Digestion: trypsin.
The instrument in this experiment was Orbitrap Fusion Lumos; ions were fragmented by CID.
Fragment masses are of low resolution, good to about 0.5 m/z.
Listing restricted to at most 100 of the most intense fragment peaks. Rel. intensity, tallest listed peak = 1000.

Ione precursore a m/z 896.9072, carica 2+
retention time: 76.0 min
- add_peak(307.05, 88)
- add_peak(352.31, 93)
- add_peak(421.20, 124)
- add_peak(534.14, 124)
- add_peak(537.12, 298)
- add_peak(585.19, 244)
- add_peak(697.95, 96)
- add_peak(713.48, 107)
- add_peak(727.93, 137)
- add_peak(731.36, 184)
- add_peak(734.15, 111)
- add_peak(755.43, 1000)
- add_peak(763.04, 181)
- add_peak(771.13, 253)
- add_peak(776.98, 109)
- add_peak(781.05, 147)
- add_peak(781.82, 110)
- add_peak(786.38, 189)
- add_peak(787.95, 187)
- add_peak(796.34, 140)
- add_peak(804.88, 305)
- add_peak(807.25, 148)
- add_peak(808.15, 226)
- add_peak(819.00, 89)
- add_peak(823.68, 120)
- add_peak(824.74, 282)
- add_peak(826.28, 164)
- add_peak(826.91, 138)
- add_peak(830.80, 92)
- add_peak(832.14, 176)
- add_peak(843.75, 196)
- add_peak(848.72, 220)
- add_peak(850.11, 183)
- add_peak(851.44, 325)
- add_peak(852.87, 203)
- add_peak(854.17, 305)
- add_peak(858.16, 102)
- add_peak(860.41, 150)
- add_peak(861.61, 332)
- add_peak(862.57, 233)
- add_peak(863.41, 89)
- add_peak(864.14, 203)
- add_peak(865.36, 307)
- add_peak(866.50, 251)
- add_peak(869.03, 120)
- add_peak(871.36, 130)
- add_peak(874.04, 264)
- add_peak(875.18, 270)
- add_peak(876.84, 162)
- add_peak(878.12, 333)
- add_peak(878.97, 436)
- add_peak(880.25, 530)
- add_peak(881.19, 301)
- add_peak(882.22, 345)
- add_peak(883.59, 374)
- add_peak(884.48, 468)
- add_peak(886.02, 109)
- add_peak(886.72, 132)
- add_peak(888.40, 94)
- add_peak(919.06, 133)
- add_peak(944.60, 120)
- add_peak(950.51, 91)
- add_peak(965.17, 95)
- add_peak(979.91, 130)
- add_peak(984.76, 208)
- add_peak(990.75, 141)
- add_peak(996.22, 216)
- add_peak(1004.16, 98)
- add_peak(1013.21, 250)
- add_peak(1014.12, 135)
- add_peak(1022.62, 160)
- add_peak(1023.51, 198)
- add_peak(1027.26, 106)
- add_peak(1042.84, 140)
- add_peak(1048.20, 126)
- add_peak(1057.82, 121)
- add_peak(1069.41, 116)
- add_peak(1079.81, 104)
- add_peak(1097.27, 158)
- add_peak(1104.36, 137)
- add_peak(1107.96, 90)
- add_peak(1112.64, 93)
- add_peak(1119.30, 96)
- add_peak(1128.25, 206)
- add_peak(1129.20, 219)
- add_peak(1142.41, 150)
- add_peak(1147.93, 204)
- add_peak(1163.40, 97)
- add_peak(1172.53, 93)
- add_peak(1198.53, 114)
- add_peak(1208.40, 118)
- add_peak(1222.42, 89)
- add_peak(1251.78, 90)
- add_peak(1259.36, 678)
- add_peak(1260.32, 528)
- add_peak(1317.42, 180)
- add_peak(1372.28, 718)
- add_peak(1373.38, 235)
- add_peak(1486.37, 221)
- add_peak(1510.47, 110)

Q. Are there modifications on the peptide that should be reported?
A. Yes, it carries carbamidomethylation on C14.

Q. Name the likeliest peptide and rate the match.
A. SPVHIMDIEGEMFC(+57.02)K
Assignment confidence: 0.98

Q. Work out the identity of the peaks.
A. 307.05 (y2+); 421.20 (b4+); 534.14 (b5+); 585.19 (y4+); 755.43 (y12++); 771.13 (y6+); 804.88 (y13++); 1013.21 (y8+); 1014.12 (y8+ isotope); 1128.25 (y9+); 1208.40 (b11+); 1259.36 (y10+); 1260.32 (y10+ isotope); 1372.28 (y11+); 1373.38 (y11+ isotope); 1486.37 (b13+)

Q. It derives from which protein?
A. Uncharacterized protein (PIBRA_LOCUS14143, A0A9P0U3F0, Pieris brassicae), residues 164 to 178 (shared; other genes: 1).